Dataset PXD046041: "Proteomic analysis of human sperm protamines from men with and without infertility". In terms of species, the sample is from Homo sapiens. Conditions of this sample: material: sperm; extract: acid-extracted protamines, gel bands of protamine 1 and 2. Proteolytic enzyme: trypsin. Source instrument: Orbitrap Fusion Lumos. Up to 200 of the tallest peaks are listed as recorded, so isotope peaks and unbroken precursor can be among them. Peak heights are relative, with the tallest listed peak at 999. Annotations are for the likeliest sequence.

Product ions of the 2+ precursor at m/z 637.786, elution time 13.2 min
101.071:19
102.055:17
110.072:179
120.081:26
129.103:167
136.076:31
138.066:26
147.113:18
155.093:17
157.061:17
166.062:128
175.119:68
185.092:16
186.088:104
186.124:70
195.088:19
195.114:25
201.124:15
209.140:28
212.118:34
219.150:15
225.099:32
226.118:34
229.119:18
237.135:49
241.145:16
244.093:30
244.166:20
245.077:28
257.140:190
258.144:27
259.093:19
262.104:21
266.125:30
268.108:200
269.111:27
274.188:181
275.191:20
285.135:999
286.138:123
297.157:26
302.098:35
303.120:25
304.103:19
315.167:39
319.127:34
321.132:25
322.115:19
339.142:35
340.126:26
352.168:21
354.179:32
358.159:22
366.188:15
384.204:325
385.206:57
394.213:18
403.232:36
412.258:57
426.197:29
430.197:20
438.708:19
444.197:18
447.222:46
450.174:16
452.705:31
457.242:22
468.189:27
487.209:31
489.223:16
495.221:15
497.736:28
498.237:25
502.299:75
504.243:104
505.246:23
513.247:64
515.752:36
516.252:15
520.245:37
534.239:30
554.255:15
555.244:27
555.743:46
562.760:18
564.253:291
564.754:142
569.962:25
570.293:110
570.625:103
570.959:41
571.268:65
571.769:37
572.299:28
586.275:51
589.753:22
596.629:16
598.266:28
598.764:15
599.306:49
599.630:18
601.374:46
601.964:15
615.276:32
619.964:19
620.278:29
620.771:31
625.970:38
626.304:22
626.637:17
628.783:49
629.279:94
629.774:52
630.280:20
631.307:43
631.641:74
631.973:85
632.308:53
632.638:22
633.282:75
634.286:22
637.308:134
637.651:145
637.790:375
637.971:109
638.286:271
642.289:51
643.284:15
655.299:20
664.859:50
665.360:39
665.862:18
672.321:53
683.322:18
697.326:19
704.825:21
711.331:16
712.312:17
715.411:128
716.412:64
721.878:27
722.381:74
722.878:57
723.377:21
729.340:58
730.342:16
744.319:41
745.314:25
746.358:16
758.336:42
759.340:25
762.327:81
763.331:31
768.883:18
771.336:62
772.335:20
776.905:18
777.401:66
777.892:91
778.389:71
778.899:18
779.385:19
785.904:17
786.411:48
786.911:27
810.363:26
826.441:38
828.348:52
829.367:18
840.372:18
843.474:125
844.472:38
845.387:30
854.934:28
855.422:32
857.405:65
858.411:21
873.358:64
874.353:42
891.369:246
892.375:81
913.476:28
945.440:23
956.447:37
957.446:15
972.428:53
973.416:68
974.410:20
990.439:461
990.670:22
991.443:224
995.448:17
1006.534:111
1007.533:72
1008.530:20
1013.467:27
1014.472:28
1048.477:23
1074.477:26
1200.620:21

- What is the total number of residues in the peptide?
  Length: 11 residues.

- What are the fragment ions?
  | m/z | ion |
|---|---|
| 262.104 | y2 |
| 319.127 | y3 |
| 447.222 | y4 |
| 504.243 | y5 |
| 633.282 | y6 |
| 762.327 | y7 |
| 891.369 | y8 |
| 990.439 | y9 |
| 564.253 | y10++ |
| 285.135 | b2 |
| 384.204 | b3 |
| 513.247 | b4 |
| 642.289 | b5 |
| 771.336 | b6 |
| 828.348 | b7 |
| 956.447 | b8 |
| 1013.467 | b9 |
| 571.268 | b10++ |
| 244.093 | y2-H2O |
| 245.077 | y2-NH3 |
| 302.098 | y3-NH3 |
| 430.197 | y4-NH3 |
| 615.276 | y6-H2O |
| 744.319 | y7-H2O |
| 873.358 | y8-H2O |
| 972.428 | y9-H2O |
| 973.416 | y9-NH3 |
| 555.244 | y10-H2O++ |
| 555.743 | y10-NH3++ |
| 562.760 | b10-NH3++ |
| 257.140 | a2 |
| 628.783 | p-H2O++ |
| 629.279 | p-NH3++ |
| 637.790 | p++ |
| 186.088 | int. GQ |
| 186.124 | int. GK |
| 201.124 | int. VE-CO |
| 209.140 | int. HV-CO |
| 229.119 | int. VE |
| 237.135 | int. HV |
| 259.093 | int. EE |
| 297.157 | int. EGK-H2O |
| 315.167 | int. EGK |
| 358.159 | int. VEE |
| 495.221 | int. HVEE |
| 101.071 | immonium Q |
| 102.055 | immonium E |
| 110.072 | immonium H |
| 120.081 | immonium F |
| 258.144 | a2 isotope |
| 286.138 | b2 isotope |
| 385.206 | b3 isotope |
| 505.246 | y5 isotope |
| 564.754 | y10++ isotope |
| 571.769 | b10++ isotope |
| 634.286 | y6 isotope |
| 638.286 | p++ isotope |
| 763.331 | y7 isotope |
| 772.335 | b6 isotope |
| 892.375 | y8 isotope |
| 957.446 | b8 isotope |
| 991.443 | y9 isotope |
| 1014.472 | b9 isotope |

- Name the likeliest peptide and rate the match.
  FHVEEEGKGQD (high, 99%)